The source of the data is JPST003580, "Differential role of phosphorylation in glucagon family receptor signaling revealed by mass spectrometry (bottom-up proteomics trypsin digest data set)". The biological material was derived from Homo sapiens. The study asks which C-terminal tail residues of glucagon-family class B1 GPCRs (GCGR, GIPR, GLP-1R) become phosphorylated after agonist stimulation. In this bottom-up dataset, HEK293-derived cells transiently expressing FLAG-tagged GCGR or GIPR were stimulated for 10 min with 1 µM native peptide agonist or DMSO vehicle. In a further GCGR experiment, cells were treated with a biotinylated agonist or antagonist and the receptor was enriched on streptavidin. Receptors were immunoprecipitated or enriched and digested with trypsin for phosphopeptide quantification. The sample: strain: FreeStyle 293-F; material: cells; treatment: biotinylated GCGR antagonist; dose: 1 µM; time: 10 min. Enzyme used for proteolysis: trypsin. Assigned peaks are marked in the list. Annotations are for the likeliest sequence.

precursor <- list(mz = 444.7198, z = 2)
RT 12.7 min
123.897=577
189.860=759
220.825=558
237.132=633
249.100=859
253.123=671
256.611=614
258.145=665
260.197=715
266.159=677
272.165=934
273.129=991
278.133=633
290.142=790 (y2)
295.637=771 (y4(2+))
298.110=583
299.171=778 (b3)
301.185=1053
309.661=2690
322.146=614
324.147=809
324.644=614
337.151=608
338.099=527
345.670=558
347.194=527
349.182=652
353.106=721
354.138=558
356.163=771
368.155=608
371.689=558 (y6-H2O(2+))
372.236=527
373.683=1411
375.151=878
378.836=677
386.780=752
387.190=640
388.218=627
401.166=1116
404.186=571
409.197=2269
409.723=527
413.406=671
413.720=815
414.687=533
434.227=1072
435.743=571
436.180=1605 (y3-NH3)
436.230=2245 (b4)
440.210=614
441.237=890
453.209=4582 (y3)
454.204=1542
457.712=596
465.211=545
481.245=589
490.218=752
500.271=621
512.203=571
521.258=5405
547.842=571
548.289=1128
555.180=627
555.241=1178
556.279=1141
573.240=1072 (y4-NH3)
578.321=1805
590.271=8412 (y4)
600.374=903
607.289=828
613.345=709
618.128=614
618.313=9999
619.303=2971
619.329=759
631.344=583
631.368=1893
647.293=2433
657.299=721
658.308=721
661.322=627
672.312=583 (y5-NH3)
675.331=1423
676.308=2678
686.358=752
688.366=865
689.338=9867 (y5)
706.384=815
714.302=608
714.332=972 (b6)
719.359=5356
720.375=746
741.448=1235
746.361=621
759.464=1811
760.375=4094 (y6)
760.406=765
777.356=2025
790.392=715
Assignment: [Carbamidomethyl]-AAVHYDR
Chance of being right: 70%
Could also be: none of these (confidence 30%)
Measured neutral mass: 887.425 Da